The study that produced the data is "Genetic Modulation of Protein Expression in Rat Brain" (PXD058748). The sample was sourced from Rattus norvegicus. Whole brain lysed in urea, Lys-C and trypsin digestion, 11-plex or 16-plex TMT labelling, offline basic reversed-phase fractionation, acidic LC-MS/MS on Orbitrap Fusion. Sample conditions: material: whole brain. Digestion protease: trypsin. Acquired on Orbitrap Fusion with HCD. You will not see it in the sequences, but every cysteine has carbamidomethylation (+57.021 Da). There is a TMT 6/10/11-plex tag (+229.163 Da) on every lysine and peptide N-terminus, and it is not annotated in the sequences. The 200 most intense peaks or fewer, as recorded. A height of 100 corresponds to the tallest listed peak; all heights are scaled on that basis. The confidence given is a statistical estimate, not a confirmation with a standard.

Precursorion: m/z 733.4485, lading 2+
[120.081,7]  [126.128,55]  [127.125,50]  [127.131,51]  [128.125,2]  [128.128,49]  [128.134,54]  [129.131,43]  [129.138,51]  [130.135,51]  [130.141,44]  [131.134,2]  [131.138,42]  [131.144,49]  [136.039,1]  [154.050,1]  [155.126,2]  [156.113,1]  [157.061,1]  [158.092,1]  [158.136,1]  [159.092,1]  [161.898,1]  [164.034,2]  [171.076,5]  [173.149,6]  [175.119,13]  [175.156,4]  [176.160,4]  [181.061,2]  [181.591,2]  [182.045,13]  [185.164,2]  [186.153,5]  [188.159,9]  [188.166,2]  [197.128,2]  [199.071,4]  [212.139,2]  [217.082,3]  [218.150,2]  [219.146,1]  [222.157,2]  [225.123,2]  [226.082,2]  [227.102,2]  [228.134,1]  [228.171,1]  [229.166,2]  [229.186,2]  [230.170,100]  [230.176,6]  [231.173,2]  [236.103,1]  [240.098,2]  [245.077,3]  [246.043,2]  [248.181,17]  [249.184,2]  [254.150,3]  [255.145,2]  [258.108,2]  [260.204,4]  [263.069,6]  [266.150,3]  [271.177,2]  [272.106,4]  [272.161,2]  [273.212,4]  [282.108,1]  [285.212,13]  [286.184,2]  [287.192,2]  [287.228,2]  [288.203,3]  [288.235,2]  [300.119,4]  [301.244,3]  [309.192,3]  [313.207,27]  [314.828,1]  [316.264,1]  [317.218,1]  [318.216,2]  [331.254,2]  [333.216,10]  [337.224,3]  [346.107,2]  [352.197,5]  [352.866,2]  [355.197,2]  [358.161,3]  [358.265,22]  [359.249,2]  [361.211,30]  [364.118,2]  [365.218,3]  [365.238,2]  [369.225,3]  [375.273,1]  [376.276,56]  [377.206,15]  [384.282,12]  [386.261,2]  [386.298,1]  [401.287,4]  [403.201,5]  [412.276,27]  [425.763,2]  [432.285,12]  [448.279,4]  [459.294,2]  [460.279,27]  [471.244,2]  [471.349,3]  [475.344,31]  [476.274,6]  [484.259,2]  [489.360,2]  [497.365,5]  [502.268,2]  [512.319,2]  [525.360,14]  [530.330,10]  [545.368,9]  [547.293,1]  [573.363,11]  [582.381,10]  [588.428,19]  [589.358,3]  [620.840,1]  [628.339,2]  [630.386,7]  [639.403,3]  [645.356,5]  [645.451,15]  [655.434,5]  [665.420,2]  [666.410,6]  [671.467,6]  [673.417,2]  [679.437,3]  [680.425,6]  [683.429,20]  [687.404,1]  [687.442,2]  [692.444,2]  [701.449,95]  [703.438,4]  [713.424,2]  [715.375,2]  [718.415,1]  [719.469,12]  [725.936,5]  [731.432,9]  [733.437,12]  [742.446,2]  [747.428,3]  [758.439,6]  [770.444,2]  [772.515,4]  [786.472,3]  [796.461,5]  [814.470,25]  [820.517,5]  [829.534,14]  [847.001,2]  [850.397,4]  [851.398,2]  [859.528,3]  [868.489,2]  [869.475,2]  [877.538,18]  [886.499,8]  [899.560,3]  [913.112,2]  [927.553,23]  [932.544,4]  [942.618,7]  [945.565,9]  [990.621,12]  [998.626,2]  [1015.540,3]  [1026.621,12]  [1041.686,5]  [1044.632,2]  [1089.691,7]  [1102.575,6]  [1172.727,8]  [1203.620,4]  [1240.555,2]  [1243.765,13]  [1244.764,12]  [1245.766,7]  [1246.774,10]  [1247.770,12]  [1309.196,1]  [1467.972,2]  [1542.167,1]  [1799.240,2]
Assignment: M(ox)VIGTMLVK
ID confidence: very high
Modifications: oxidation on M1 | Chemical formula: C60[13C]8H122N12[15N]2O16S2 | Theoretical neutral mass: 1464.8814 Da | Precursor mass error: +0.7 ppm | Cleavages seen: 8 of 8 | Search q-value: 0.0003
Assignments: reporter at 126.128, reporter at 127.125, reporter at 127.131, reporter at 128.125, reporter at 128.128, reporter at 128.134, reporter at 129.131, reporter at 129.138, reporter at 130.135, reporter at 130.141, reporter at 131.134, reporter at 131.138, reporter at 131.144, cleaved tag at 230.170, cleaved tag 13C at 231.173, y1-H2O at 358.265, y1-NH3 at 359.249, y1 at 376.276, b1 at 377.206, b2-CH4SO at 412.276, a2 at 448.279, y2 at 475.344, b2 at 476.274, b3-CH4SO at 525.360, b4-CH4SO at 582.381, y3 at 588.428, b3 at 589.358, b5-CH4SO at 683.429, precursor-CH4SO²⁺ at 701.449, y4 at 719.469, b5 at 747.428, b6-CH4SO at 814.470, y5 at 820.517, y6-H2O at 859.528, y6 at 877.538, b7-CH4SO at 927.553, y7 at 990.621, b8-CH4SO at 1026.621, y8 at 1089.691
Likely interfering peptide: STETSDFENIESPLNER, 3+, precursor 733.02. Ions: y1 at 175.119, b3 at 547.293, y5 at 628.339, y6 at 715.375, b6 at 850.397, b9 at 1240.555